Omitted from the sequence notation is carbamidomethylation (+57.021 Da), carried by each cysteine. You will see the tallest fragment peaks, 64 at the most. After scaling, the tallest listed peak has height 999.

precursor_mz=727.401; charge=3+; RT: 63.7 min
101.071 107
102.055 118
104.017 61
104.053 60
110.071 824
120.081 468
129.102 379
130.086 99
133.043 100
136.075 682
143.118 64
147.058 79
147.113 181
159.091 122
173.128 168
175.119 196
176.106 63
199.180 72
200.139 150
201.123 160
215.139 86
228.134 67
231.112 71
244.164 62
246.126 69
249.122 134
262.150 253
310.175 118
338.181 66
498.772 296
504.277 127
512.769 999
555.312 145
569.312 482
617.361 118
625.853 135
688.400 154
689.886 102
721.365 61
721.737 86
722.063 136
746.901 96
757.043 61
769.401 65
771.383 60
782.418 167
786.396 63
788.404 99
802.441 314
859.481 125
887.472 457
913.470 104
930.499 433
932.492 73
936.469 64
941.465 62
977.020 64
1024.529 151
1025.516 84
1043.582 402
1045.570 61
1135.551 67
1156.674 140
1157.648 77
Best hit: NIFREQVHLIQNAIIESR - 99%
Modified residues: none
Chemical formula: C96H158N30O28
Calculated mass: 2179.1862 Da
Cleavages seen: 12 of 17
From protein: Izumo sperm-egg fusion protein 4 (IZUMO4, Q1ZYL8)
Location: 108-125
Protein's organism: Homo sapiens
Ion assignments:
- imm Q, 101.071
- imm E, 102.055
- imm H, 110.071
- imm F, 120.081
- y1, 175.119
- a2, 200.139
- b2, 228.134
- y2, 262.150
- y4, 504.277
- b8++, 512.769
- b9++, 569.312
- y5, 617.361
- b10++, 625.853
- y6, 688.400
- b11++, 689.886
- b12++, 746.901
- b6-NH3, 771.383
- b13++, 782.418
- b6, 788.404
- y7, 802.441
- a7, 859.481
- b7, 887.472
- y8-NH3, 913.470
- y8, 930.499
- b8, 1024.529
- y9, 1043.582
- y10, 1156.674

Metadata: Sample origin: Homo sapiens. Enzymatic digestion was performed using trypsin. Fragment ions were generated by HCD.